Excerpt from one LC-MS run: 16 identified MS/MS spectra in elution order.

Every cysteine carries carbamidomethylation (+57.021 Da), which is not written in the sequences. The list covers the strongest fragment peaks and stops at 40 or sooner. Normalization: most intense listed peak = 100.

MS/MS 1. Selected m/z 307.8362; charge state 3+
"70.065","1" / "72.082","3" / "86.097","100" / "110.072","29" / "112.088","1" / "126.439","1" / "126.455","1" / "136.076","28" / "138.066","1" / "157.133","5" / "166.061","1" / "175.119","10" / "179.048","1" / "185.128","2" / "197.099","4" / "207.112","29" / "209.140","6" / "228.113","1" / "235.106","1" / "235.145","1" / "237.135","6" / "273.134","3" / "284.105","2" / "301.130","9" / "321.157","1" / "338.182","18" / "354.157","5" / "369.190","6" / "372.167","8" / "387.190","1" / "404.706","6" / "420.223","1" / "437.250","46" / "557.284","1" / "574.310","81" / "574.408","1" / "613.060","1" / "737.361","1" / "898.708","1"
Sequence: LAYHVYR (99%)
Annotation:
ion	m/z
immonium L/I	86.097
y4	574.310
y3	437.250
AY-28 internal	207.112
immonium H	110.072
immonium Y	136.076
y2	338.182
y1	175.119
YH internal	301.130
AYH internal	372.167
y5(2+)	369.190
HV internal	237.135
HV-28 internal	209.140
y6(2+)	404.706
a2	157.133
YH-28 internal	273.134
immonium V	72.082
b2	185.128
y4-17	557.284
AY internal	235.106
y3-17	420.223
immonium R-17	112.088
y2-17	321.157

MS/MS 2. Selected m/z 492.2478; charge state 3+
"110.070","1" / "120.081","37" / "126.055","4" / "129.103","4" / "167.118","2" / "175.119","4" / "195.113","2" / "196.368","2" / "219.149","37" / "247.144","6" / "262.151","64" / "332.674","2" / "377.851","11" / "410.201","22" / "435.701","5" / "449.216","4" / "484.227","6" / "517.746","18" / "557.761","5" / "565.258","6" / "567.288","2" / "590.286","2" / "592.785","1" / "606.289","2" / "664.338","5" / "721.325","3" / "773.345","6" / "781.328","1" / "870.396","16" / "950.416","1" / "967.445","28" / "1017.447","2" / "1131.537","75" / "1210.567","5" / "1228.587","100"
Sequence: FVPPPRTDSTDSR (99%)
Annotation:
ion	m/z
y11	1228.587
y10	1131.537
y2	262.151
immonium F	120.081
a2	219.149
y11(3+)	410.201
y9(2+)	517.746
y10(3+)	377.851
y5	565.258
b2	247.144
y12(2+)	664.338
y10-17(2+)	557.761
y1	175.119
PPRTD internal	567.288
PP internal	195.113
PP-28 internal	167.118
y11-17(2+)	606.289
y7	781.328

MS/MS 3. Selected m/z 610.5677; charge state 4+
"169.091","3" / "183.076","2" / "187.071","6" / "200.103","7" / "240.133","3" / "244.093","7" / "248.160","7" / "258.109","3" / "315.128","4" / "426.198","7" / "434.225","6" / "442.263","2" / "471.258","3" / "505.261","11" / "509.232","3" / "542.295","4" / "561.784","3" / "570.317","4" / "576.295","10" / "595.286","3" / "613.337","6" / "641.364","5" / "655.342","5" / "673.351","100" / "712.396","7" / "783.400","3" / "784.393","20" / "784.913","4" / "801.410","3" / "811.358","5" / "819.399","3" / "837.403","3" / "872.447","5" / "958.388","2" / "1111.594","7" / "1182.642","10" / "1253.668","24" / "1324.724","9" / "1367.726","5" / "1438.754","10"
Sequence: LAKEQAAKEAAAAAGGEAQPAAGETK (99%)
Annotation:
ion	m/z
y7	673.351
b13	1253.668
b17(2+)	784.393
y5	505.261
b12	1182.642
b16	1438.754
y6	576.295
b14	1324.724
EAQP internal	426.198
y2	248.160
b7	712.396
QA internal	200.103
b11	1111.594
GGE internal	244.093
GE internal	187.071
y4	434.225
y9	872.447
y7-18	655.342
b6	641.364
AGGE internal	315.128
b5	570.317
PAA internal	240.133
y8	801.410
y8-18	783.400
EQ internal	258.109
b4	442.263

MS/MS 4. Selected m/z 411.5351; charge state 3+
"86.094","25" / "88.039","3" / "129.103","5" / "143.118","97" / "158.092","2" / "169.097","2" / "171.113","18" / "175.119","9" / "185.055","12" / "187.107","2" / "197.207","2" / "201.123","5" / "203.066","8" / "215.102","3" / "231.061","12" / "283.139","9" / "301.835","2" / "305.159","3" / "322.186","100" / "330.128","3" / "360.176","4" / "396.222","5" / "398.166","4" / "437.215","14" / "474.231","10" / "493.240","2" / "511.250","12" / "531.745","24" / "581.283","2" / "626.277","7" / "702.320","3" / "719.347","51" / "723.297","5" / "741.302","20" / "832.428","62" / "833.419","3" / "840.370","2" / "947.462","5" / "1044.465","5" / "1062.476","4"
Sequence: AVDDDPGYRPK (90%)
Annotation:
ion	m/z
a2	143.118
y7	832.428
y9(2+)	531.745
b2	171.113
y8(2+)	474.231
y9-18	1044.465
y8	947.462
y1-18	129.103
y9	1062.476
immonium D	88.039
VDD internal	330.128
y10(2+)	581.283

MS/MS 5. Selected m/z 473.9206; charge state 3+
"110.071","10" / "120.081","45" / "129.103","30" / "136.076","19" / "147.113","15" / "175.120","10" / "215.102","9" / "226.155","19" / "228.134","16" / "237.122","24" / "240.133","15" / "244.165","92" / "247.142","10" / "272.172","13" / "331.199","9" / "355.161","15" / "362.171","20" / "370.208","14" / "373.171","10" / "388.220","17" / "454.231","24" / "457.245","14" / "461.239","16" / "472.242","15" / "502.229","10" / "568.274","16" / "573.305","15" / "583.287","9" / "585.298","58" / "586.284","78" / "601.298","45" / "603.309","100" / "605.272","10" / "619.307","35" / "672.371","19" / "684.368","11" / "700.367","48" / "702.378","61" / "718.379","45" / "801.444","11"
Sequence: EKDVFVVQSGSPK (99%)
Annotation:
ion	m/z
y6	603.309
y2	244.165
y6-17	586.284
y7	702.378
y6-18	585.298
b6-18	700.367
b5-18	601.298
immonium F	120.081
b6	718.379
b5	619.307
y1-18	129.103
b4-18	454.231
DVF internal	362.171
y2-18	226.155
y4	388.220
VQ internal	228.134
DVFV internal	461.239
y1	147.113
b3-18	355.161
b4	472.242
b2-18	240.133
y4-18	370.208
y5-18	457.245
y8	801.444
y7-18	684.368
b3	373.171
VF internal	247.142
DV internal	215.102
y3	331.199

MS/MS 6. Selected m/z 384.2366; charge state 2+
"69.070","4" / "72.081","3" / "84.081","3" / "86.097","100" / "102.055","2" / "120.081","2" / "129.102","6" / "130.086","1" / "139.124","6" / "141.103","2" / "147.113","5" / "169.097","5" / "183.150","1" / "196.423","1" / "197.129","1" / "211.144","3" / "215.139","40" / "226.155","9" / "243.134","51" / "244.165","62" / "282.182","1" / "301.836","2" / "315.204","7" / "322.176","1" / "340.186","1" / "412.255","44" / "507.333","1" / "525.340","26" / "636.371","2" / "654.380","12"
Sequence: IEIPAPK (99%)
Annotation:
ion	m/z
immonium L/I	86.097
y2	244.165
b2	243.134
y4	412.255
a2	215.139
y5	525.340
y6	654.380
y2-18	226.155
y3	315.204
y1-18	129.102
PA internal	169.097
y1	147.113
IP internal	211.144
immonium K-17	84.081
immonium E	102.055
y6-18	636.371
PA-28 internal	141.103
IPA internal	282.182
IP-28 internal	183.150
y1-17	130.086
EIP-18 internal	322.176
EIP internal	340.186

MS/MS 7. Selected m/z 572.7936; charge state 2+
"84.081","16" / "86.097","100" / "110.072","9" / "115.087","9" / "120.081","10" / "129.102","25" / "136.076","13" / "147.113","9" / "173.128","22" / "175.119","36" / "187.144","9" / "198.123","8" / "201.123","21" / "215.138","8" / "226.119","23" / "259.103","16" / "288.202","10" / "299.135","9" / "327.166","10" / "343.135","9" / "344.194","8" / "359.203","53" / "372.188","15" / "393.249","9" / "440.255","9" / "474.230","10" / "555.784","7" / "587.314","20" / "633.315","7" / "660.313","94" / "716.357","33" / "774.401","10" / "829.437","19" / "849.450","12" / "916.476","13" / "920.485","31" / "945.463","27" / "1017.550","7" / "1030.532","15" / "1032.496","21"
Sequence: LSGNLPCVER (90%)
Annotation:
ion	m/z
immonium L/I	86.097
y5	660.313
y1	175.119
a2	173.128
b2	201.123
SGN internal	259.103
b4	372.188
a4	344.194
Probably co-isolated: GATSLEIDPSR, 2+, precursor 573.29. Ions: y3 359.203, y4 474.230, y5 587.314, y6 716.357, y7 829.437, y8 916.476

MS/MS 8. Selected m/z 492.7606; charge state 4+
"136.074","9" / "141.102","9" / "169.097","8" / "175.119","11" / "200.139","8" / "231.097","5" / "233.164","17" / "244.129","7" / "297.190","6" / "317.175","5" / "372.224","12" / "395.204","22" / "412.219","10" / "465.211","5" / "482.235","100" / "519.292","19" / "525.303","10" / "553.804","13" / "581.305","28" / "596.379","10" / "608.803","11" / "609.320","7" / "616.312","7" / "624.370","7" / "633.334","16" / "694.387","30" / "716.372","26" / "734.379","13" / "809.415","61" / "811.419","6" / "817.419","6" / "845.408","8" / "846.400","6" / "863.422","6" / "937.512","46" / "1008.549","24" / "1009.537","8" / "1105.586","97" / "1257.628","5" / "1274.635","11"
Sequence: KTAAFNTEPAKDLVSGYR (99%)
Annotation:
ion	m/z
y4	482.235
y7	809.415
y8	937.512
y6	694.387
y5	581.305
b7-18	716.372
y9	1008.549
y3	395.204
b5	519.292
b6	633.334
b7	734.379
b4	372.224
y1	175.119
b12	1274.635
PAKDL internal	525.303
y11(3+)	412.219
PA-28 internal	141.102
immonium Y	136.074
b8-18	845.408
PA internal	169.097
AK internal	200.139
b6-17	616.312
KD internal	244.129
PAKDLV internal	624.370
PAK internal	297.190
b8	863.422
b8-17	846.400
b6(2+)	317.175
TE internal	231.097
y4-17	465.211

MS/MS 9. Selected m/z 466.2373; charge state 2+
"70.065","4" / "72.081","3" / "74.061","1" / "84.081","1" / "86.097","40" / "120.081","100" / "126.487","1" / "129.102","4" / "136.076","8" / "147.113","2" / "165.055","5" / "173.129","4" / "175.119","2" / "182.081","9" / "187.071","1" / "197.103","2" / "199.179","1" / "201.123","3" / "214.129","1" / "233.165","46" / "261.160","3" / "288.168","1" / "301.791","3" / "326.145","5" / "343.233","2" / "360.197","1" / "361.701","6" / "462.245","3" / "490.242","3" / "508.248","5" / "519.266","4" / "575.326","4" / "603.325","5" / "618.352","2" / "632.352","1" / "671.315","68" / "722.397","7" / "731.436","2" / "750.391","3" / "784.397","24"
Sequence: FLGREFY (90%)
Annotation:
ion	m/z
immonium F	120.081
y5	671.315
a2	233.165
immonium L/I	86.097
y6	784.397
y1	182.081
immonium Y	136.076
a6	722.397
b5	603.325
a5	575.326
b2	261.160
b6	750.391
GREF internal	490.242
GR internal	214.129

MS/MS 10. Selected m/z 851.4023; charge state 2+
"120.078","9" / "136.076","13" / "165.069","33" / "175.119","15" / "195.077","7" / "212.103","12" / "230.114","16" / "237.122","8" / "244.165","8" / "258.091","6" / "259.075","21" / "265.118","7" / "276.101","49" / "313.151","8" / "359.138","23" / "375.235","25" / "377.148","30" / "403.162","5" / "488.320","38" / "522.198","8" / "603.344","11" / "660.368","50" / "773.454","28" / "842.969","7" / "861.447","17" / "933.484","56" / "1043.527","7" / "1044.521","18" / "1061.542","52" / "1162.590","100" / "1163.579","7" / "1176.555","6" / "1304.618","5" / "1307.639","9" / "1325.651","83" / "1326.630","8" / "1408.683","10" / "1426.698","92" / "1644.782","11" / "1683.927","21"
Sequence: M[Oxidation]QTYTQCLGDISLR (99%)
Annotation:
ion	m/z
y10	1162.590
y12	1426.698
y11	1325.651
y8	933.484
y9	1061.542
y6	660.368
b2	276.101
y4	488.320
b3	377.148
y7	773.454
y3	375.235
b3-18	359.138
b2-17	259.075
y9-17	1044.521
QT internal	230.114
y1	175.119
immonium Y	136.076
b2-64	212.103
y5	603.344
y12-18	1408.683
y11-18	1307.639
b4-18	522.198
b3-64	313.151
TY-28 internal	237.122
TY internal	265.118
y9-18	1043.527
b2-18	258.091

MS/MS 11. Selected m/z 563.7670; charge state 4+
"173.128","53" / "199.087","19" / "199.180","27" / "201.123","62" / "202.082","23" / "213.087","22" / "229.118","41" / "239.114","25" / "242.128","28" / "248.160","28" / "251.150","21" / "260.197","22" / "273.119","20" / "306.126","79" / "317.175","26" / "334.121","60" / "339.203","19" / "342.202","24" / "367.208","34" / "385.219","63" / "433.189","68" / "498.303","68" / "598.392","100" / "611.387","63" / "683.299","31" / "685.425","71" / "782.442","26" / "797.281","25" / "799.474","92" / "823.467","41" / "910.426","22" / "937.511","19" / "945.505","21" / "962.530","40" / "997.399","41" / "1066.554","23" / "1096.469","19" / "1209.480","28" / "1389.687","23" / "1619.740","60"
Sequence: M[Oxidation]WVSIDDWHENPDIIHTK (99%)
Annotation:
ion	m/z
a2	306.126
y4	498.303
b3	433.189
y5	611.387
y3	385.219
SI internal	201.123
y13	1619.740
b2	334.121
SI-28 internal	173.128
y7	823.467
y3-18	367.208
y2	248.160
HT internal	239.114
y9	1066.554
y11	1389.687
y15(2+)	910.426
PD internal	213.087
IH internal	251.150
y8	937.511
Probably co-isolated: EVIISGGAYNSPQILK, 3+, precursor 563.65. Ions: b2 229.118, y2 260.197, b3 342.202, y5 598.392, y6 685.425, y8 962.530

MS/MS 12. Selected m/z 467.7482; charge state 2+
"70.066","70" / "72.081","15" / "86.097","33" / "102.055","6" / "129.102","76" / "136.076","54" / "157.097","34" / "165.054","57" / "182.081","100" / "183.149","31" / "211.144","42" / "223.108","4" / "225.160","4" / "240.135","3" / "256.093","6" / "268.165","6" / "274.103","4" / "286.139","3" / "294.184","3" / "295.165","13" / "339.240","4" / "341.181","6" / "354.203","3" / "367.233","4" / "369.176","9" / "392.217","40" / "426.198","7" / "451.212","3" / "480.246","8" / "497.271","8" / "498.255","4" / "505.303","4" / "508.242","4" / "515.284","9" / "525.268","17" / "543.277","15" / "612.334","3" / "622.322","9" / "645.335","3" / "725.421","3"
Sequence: GVEGSLPLY (99%)
Annotation:
ion	m/z
y1	182.081
a2	129.102
immonium P	70.066
immonium Y	136.076
LP internal	211.144
y3	392.217
b2	157.097
immonium L/I	86.097
LP-28 internal	183.149
b6-18	525.268
b6	543.277
immonium V	72.081
y2	295.165
b7-18	622.322
a6	515.284
EGS-18 internal	256.093
immonium E	102.055
EGS internal	274.103
y4	505.303
b3	286.139

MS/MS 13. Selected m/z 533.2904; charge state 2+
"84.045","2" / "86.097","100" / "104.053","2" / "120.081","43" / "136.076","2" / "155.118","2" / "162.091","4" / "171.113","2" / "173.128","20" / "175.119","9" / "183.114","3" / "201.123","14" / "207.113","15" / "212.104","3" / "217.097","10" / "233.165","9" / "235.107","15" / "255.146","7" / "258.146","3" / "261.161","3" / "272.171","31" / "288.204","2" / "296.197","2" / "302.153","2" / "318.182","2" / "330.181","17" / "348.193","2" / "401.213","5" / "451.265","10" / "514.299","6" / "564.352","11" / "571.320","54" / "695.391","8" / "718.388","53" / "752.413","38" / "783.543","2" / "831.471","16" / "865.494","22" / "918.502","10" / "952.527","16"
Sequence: FSLFGIEPR (99%)
Annotation:
ion	m/z
immonium L/I	86.097
y5	571.320
y6	718.388
immonium F	120.081
y2	272.171
SL-28 internal	173.128
b3-18	330.181
y7	831.471
a2	207.113
b2	235.107
SL internal	201.123
y8	918.502
b2-18	217.097
y1	175.119
LF-28 internal	233.165
y2-17	255.146
y4	514.299
y3	401.213
SL-18 internal	183.114
LF internal	261.161
immonium E-18	84.045
b3	348.193
LFG internal	318.182
GI internal	171.113

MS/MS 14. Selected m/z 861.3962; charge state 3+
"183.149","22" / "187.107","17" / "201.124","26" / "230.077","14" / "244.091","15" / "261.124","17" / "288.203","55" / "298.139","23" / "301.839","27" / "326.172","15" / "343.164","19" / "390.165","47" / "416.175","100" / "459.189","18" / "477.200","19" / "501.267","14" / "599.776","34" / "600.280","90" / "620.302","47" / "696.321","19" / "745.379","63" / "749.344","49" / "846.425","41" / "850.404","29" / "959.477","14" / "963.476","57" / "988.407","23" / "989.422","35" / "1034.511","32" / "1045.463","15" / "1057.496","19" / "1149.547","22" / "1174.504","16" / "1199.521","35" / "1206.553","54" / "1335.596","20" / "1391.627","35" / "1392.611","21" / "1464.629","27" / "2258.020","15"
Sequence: SVNDIPYESIEEGDATLEWEGTK (90%)
Annotation:
ion	m/z
b4	416.175
y8	963.476
y11	1206.553
y6	749.344
PYE internal	390.165
y5	620.302
y9	1034.511
y13	1464.629
y10	1149.547
y12	1335.596
b2	187.107
DIP internal	326.172
GDA internal	244.091

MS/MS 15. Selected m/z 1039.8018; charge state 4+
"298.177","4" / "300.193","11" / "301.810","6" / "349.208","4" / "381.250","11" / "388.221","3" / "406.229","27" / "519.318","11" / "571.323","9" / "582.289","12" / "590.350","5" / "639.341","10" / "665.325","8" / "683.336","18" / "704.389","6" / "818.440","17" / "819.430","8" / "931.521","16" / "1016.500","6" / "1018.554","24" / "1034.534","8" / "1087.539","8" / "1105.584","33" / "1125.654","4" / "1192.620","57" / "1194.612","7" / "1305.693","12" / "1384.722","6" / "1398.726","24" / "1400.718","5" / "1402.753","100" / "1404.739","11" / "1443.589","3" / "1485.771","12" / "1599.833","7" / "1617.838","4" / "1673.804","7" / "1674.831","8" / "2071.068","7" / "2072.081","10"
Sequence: VLSVSTSPNTLTLDRPVQYPPSSVNTPISSSLNNAIGTTK (90%)
Annotation:
ion	m/z
y14	1402.753
y12	1192.620
y11	1105.584
y4	406.229
y10	1018.554
y8	818.440
y9	931.521
y15-18	1485.771
y13	1305.693
PPSSVN internal	582.289
b3	300.193
b4-18	381.250
y5	519.318
b19	2072.081
y21-17(2+)	1034.534
y16-18	1599.833
y7	704.389
y14-18	1384.722
y6	590.350
PIS internal	298.177
y3	349.208
y16	1617.838
y4-18	388.221

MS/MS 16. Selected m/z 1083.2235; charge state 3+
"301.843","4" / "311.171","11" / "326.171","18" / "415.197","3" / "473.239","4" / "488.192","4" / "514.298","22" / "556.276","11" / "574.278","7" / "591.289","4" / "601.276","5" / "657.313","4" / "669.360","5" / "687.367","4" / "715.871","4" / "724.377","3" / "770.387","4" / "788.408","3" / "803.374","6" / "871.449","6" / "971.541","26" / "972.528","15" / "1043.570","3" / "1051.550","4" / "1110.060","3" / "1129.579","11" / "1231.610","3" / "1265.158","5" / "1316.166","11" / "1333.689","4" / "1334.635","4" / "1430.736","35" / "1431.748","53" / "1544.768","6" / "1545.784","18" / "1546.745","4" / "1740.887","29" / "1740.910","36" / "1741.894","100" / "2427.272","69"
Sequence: LTMSWTTPLDFTLPVNPGFGTPMTKPIER (90%)
Annotation:
ion	m/z
y22	2427.272
y13 M+1	1431.748
y16	1740.910
y13	1430.736
y8	971.541
y4	514.298
PLD internal	326.171
PVN internal	311.171
y14	1544.768
b7-18	803.374
b5-18	601.276
y13(2+)	715.871
PLDF internal	473.239
y12	1333.689
y19(2+)	1051.550
PLDFTL internal	687.367
b4-18	415.197

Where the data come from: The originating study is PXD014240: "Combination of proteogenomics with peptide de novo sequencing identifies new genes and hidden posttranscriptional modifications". Biological source: Sordaria macrospora. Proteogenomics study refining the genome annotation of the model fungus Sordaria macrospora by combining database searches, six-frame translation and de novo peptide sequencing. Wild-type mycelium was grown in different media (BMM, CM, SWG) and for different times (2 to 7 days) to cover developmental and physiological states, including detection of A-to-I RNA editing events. Recorded for this sample: strain: R19027 (wild type); genotype: wild type; genome: PRJNA391581; material: mycelium; time: 7 days; medium: BMM liquid medium; method: trypsin digestion, pH 8. Proteolytic enzyme: trypsin.